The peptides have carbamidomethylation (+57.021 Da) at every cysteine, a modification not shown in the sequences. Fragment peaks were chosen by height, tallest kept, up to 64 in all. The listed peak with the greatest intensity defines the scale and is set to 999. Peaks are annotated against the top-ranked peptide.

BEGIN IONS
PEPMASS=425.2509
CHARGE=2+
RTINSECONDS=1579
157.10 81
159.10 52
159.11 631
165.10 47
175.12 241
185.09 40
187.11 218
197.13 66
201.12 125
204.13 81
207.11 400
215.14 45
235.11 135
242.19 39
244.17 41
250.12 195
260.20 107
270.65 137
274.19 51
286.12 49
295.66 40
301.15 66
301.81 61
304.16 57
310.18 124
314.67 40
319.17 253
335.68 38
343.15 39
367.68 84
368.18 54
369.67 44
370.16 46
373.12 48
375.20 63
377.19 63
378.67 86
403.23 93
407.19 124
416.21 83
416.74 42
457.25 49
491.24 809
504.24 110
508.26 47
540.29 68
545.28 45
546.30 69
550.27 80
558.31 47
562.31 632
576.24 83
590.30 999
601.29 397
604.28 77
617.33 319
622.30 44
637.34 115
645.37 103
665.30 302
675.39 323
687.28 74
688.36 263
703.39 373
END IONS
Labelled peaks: {"y2": 260.20, "b3": 377.19, "b4": 491.24, "b5": 590.30, "b5++": 295.66, "b6": 703.39, "y2-H2O": 242.19, "y5-NH3++": 310.18, "a5": 562.31, "a6": 675.39, "precursor-NH3++": 416.74}
Proposed sequence: RGYNVIK
Probability correct: 0.60
Runners-up: -
Precursor neutral mass: 848.487 Da
Apparently also in the isolation window: YALENNK, charge 2, m/z 426.22; its peaks: b2 235.11, y3 375.20, y4 504.24, y5 617.33, y6 688.36

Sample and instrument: Sample source (organism): Aquifex aeolicus. Recorded for this sample: strain: VF5; material: cells; medium: SME mineral medium with thiosulfate under H2/CO2; time: late exponential phase; extract: total protein extract (5% SDS), S-Trap digestion. Protease: trypsin. The peptide ions were fragmented by HCD; the mass spectrometer was Q Exactive.